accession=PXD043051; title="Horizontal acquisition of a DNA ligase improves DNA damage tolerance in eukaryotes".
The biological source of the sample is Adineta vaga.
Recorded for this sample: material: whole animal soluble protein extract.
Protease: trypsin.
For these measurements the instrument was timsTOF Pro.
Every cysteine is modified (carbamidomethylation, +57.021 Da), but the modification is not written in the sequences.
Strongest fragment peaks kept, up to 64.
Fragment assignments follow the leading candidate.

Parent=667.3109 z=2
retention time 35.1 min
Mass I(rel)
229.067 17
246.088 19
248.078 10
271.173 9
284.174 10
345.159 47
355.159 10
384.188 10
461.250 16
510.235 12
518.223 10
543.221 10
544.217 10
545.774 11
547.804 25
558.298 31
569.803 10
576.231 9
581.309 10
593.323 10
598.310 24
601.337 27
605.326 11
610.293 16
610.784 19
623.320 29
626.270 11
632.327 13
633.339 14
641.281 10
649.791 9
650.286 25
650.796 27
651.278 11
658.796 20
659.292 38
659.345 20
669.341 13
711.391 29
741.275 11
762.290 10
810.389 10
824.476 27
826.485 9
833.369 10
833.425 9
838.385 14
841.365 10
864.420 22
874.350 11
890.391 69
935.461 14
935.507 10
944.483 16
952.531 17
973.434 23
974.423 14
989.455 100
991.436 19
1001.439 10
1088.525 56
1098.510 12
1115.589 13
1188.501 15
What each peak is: {"y7": 833.37, "y8 +G": 890.39, "y9 +V": 989.46, "y10 +V": 1088.53, "y11 2+ +M": 610.29, "b2 +NM": 246.09, "b3 +V": 345.16, "b8": 838.39, "b9 +Y": 1001.44, "b2-NH3": 229.07, "precursor-NH3 2+": 658.80}
Putative peptide: NMVVGESVYGEK, carrying a sodium ion in place of a proton (+21.982 Da) at an undetermined site, probability 90%